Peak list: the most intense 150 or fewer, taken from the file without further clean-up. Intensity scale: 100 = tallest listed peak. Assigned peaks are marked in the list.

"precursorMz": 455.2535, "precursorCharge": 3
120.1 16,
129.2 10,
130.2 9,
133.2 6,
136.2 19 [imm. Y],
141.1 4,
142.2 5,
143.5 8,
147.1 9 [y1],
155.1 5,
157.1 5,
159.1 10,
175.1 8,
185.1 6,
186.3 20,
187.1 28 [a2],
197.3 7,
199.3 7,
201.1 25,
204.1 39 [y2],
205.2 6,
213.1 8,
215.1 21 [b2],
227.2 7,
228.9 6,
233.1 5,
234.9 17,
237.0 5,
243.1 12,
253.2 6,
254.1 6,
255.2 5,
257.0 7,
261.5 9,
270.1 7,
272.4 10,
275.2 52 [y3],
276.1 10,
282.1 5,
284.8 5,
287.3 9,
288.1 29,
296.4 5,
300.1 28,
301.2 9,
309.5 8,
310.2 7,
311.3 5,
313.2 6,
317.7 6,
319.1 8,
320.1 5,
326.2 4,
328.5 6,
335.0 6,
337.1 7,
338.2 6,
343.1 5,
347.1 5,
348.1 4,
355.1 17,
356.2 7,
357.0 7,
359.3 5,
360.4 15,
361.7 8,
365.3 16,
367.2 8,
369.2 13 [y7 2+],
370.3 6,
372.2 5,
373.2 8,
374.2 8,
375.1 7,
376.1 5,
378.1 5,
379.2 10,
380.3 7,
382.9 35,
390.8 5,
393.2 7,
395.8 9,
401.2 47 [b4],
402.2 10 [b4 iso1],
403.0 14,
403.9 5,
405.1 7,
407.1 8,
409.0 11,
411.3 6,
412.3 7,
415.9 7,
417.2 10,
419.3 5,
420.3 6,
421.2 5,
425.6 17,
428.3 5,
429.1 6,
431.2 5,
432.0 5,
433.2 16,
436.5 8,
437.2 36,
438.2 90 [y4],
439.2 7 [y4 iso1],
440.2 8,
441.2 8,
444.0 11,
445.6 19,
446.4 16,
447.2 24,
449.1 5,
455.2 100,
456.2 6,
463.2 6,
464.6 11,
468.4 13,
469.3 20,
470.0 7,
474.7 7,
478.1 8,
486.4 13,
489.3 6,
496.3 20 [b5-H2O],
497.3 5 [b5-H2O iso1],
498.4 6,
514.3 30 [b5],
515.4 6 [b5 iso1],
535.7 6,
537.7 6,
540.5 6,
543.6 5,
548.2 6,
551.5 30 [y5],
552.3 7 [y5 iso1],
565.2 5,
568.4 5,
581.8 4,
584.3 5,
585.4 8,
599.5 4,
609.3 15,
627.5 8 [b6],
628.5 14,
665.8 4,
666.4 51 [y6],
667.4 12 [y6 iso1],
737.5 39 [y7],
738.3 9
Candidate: LTGELLADIYAGK
Estimated confidence: 0.99
Theoretical neutral mass: 1362.7395 Da
Mass error: -0.6 ppm
Intensity explained: 30%
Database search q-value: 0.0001

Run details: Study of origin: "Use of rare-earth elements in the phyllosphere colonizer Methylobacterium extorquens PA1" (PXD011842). The sample is from Methylorubrum extorquens PA1. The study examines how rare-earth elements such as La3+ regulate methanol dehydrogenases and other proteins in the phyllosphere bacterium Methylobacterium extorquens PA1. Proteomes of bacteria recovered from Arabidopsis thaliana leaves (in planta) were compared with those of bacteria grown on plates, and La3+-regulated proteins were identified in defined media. Sample conditions: strain: PA1; material: bacterial cells; setting: in planta (Arabidopsis thaliana phyllosphere). The digesting enzyme was trypsin. For these measurements the instrument was Orbitrap Fusion and fragmentation was done by HCD. Fragment tolerance: 0.5 m/z.